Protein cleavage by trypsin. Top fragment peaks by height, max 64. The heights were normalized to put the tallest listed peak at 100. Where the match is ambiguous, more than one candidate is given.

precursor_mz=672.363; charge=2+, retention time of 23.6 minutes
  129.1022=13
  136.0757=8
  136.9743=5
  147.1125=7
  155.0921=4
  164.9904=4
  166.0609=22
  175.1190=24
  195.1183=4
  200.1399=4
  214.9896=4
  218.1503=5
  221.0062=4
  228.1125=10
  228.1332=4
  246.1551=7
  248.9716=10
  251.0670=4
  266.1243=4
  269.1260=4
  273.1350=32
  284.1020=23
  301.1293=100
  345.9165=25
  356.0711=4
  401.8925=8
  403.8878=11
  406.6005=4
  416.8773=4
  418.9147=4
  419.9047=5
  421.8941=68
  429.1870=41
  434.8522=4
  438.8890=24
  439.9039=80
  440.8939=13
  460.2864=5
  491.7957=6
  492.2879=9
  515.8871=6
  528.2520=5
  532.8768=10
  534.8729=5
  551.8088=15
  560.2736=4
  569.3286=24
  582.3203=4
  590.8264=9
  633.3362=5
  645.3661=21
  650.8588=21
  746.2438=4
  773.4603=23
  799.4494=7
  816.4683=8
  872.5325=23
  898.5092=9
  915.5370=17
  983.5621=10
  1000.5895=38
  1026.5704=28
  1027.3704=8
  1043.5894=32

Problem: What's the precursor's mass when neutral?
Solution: By the relation M = (m/z − 1.00728) × 2, M is 1342.711 Da.

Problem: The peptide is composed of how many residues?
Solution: 11 amino acid residues.

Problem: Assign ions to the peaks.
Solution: 175.1190 = y1 +R, 246.1551 = y2 +A, 460.2864 = y4 +TI, 645.3661 = y6 +NA, 816.4683 = y7 +K[+43.0058], 915.5370 = y8 +V, 1043.5894 = y9 +Q, 590.8264 = y10++ +H, 301.1293 = b2 +YH, 429.1870 = b3 +Q, 528.2520 = b4 +V, 799.4494 = y7-NH3, 898.5092 = y8-NH3, 1026.5704 = y9-NH3, 582.3203 = y10-NH3++, 273.1350 = a2, 136.0757 = imm(Y)

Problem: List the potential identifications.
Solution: YHQVK[+43.0058]NATIAR
Certainty: fairly high, 90%

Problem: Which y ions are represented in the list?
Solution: y1, y2, y4, y6, y7, y8, y9 and y10.

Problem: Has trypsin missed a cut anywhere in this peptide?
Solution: None were missed.

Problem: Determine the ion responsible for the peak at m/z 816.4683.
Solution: Assignment for m/z 816.4683: y7, i.e. the last 7 residues (KNATIAR), charge 1+.

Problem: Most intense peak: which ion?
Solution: For m/z 301.1293, the assignment is b2: the first 2 residues (YH), charge 1+.